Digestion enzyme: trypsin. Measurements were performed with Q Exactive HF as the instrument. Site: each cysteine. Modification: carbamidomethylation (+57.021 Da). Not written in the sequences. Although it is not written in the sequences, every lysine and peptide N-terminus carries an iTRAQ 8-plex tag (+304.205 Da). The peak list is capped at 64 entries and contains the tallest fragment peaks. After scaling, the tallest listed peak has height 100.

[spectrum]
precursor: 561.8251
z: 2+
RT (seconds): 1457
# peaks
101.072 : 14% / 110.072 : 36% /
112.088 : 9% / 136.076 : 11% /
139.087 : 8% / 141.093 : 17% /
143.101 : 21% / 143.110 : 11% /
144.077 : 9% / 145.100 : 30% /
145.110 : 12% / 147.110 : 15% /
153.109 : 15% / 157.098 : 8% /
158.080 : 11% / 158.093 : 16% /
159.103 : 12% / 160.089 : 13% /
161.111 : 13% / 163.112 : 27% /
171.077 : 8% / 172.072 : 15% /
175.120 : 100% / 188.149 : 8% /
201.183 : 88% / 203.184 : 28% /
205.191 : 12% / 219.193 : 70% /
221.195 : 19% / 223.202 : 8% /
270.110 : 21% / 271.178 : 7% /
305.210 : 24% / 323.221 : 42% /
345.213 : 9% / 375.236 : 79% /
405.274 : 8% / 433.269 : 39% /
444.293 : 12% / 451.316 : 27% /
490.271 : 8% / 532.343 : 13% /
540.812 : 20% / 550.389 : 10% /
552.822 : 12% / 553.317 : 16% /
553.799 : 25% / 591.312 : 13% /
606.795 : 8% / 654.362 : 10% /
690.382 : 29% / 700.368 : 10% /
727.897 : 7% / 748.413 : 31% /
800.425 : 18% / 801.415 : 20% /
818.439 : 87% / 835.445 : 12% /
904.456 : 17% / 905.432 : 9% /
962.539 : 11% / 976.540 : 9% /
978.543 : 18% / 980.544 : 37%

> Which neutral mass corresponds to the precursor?
1121.636 Da, the result of (m/z minus 1.00728) times 2.

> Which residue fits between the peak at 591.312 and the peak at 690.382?
Gap 99.070: valine (V), residue mass 99.068.

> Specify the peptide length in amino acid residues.
7 residues long.

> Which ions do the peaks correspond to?
175.120	y1+ +R
375.236	y3+ +SL
490.271	y4+ +D
591.312	y5+ +T
690.382	y6+ +V
433.269	b1+ +Q
532.343	b2+ +V
748.413	b4+ +TD
835.445	b5+ +S
158.093	y1-NH3+
271.178	y2-NH3+
405.274	a1+
552.822	parent-H2O++
553.317	parent-NH3++
101.072	immonium Q
112.088	immonium R-NH3

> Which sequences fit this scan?
1. QVTDSLR, probability 0.99

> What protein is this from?
Vitelline membrane outer layer 1-like protein (C7M84_007386, A0A423TCK6), residues 22 to 28.